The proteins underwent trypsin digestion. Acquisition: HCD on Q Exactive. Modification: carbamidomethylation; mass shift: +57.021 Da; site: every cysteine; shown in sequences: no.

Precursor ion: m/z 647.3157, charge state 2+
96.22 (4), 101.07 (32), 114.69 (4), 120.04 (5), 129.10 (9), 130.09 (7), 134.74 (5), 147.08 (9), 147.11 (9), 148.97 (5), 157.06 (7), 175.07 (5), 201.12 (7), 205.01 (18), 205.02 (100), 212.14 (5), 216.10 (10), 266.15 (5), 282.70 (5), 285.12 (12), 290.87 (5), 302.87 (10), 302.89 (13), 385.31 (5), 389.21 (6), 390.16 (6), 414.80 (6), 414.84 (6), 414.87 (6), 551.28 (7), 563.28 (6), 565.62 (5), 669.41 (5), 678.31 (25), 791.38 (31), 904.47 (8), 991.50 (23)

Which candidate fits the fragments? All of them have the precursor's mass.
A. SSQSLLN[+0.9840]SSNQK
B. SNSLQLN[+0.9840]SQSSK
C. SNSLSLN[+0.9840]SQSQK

A; SSQSLLN[+0.9840]SSNQK. Series b and y, matched ions: 9 for A, 1 for B and 1 for C.

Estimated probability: 0.98
Assigned peaks:
147.11: y1
389.21: y3
563.28: y5
678.31: y6
791.38: y7
904.47: y8
991.50: y9
175.07: b2
390.16: b4
129.10: y1-H2O
130.09: y1-NH3
551.28: y10-H2O 2+
157.06: b2-H2O
285.12: b3-H2O
147.08: a2
101.07: imm. Q